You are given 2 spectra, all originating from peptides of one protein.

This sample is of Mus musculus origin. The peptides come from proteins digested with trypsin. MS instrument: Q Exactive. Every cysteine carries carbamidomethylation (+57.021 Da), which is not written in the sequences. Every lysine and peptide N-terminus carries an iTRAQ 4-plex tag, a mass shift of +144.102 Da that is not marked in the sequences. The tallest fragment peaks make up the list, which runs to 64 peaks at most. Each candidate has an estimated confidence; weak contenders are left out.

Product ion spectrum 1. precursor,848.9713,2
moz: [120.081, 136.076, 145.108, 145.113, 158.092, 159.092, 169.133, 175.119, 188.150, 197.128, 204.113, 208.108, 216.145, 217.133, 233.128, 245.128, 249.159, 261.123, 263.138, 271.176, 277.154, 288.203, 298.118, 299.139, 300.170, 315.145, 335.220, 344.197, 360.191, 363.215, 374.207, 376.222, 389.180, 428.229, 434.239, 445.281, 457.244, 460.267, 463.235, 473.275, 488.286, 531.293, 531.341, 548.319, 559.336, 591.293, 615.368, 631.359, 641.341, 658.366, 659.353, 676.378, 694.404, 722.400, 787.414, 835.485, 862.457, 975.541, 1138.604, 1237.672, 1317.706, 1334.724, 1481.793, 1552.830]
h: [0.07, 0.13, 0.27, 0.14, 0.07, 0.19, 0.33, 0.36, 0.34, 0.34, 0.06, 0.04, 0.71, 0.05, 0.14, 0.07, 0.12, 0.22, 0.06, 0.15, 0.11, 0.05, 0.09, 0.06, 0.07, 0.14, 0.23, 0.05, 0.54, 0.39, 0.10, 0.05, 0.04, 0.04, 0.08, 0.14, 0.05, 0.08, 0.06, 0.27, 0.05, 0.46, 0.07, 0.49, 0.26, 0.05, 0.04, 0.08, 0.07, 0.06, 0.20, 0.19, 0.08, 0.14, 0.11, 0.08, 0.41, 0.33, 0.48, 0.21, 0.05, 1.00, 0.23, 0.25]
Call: AFPVYLWQPYLR
Est. probability: 0.99
Ion assignments: 120.081 imm F | 136.076 imm Y | 145.108 intact tag | 158.092 y1-NH3 | 159.092 imm W | 169.133 internal PV-CO | 175.119 y1 | 188.150 a1 | 197.128 internal PV | 216.145 b1 | 217.133 internal FP-CO | 233.128 internal PY-CO | 245.128 internal FP | 249.159 internal YL-CO | 261.123 internal PY | 263.138 internal VY | 271.176 y2-NH3 | 277.154 internal YL | 288.203 y2 | 300.170 internal LW | 315.145 internal WQ | 335.220 a2 | 344.197 internal FPV | 360.191 internal PVY | 363.215 b2 | 374.207 internal PYL | 376.222 internal VYL | 389.180 internal QPY | 428.229 internal LWQ | 434.239 y3-NH3 | 460.267 b3 | 463.235 internal YLW | 473.275 internal PVYL | 531.293 y4-NH3 | 531.341 a4 | 548.319 y4 | 559.336 b4 | 591.293 internal YLWQ | 659.353 y5-NH3 | 676.378 y5 | 694.404 a5 | 722.400 b5 | 787.414 internal PVYLWQ | 835.485 b6 | 862.457 y6 | 975.541 y7 | 1138.604 y8 | 1237.672 y9 | 1317.706 y10-NH3 | 1334.724 y10 | 1481.793 y11

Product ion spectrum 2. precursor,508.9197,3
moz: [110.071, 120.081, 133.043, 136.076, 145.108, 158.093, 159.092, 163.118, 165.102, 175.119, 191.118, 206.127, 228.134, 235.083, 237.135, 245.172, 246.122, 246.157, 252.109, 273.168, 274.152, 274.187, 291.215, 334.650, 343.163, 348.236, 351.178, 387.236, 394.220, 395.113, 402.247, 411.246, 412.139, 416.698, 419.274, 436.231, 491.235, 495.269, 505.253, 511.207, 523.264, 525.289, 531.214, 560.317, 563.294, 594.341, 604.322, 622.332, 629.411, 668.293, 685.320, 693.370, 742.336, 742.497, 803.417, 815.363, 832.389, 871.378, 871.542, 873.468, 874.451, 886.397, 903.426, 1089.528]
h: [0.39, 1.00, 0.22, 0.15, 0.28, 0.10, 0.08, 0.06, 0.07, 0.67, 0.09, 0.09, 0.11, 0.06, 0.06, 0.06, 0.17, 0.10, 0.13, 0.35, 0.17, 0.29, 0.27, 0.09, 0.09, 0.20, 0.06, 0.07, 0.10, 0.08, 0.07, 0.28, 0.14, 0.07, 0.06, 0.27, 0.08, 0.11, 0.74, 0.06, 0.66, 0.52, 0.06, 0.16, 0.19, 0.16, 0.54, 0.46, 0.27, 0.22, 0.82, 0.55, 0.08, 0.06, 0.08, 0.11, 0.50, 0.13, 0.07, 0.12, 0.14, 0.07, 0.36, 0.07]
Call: QYSVAFCNHVR
Est. probability: 0.99
Ion assignments: 110.071 imm H | 120.081 imm F | 133.043 imm C(cam) | 136.076 imm Y | 145.108 intact tag | 158.093 y1-NH3 | 175.119 y1 | 206.127 y3²⁺ | 237.135 internal HV | 245.172 a1 | 252.109 internal NH | 273.168 b1 | 274.187 y2 | 334.650 y5-NH3²⁺ | 343.163 y5²⁺ | 351.178 internal NHV | 394.220 y3-NH3 | 411.246 y3 | 412.139 internal CNH | 416.698 y6²⁺ | 436.231 b2 | 495.269 a3 | 505.253 b3-H2O | 511.207 internal CNHV | 523.264 b3 | 525.289 y4 | 594.341 a4 | 604.322 b4-H2O | 622.332 b4 | 668.293 y5-NH3 | 685.320 y5 | 693.370 b5 | 815.363 y6-NH3 | 832.389 y6 | 886.397 y7-NH3 | 903.426 y7 | 1089.528 y9

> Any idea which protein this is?
Protein Niban 1 (Niban1, Q3UW53).

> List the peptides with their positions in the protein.
QYSVAFCNHVR (35-45), AFPVYLWQPYLR (160-171).

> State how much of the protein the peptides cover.
The peptides include 23 of the 926 residues of the protein (2%).